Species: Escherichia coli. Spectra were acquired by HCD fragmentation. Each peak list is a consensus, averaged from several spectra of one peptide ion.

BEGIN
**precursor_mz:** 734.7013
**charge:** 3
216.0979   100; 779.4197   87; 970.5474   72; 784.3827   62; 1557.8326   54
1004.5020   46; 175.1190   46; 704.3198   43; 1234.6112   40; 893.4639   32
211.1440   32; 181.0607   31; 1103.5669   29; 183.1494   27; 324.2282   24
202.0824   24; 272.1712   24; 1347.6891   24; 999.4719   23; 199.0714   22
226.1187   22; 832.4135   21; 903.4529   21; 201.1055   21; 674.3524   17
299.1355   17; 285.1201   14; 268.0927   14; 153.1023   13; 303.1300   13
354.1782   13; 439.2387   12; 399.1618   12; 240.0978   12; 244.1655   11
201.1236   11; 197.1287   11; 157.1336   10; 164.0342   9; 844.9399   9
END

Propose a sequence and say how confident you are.
SQSNPMPIIMVTAKGEEVDR (prob. 99%)

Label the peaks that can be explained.
y1: 175.12
y6: 704.32
y7: 832.41
y8: 903.45
y9: 1004.50
y10: 1103.57
y11: 1234.61
y12: 1347.69
y12++: 674.35
y14: 1557.83
y14++: 779.42
y15++: 844.94
y16++: 893.46
b2: 216.10
b3: 303.13
b2-NH3: 199.07
b3-H2O: 285.12
b4-H2O: 399.16
internal PI-CO: 183.15
internal VT: 201.12
internal SN: 202.08
internal PI: 211.14
internal SNP: 299.14
internal PII: 324.23
internal PMPI: 439.24

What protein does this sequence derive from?
DNA-binding dual transcriptional regulator OmpR (ompR, P0AA16), residues 72 to 91.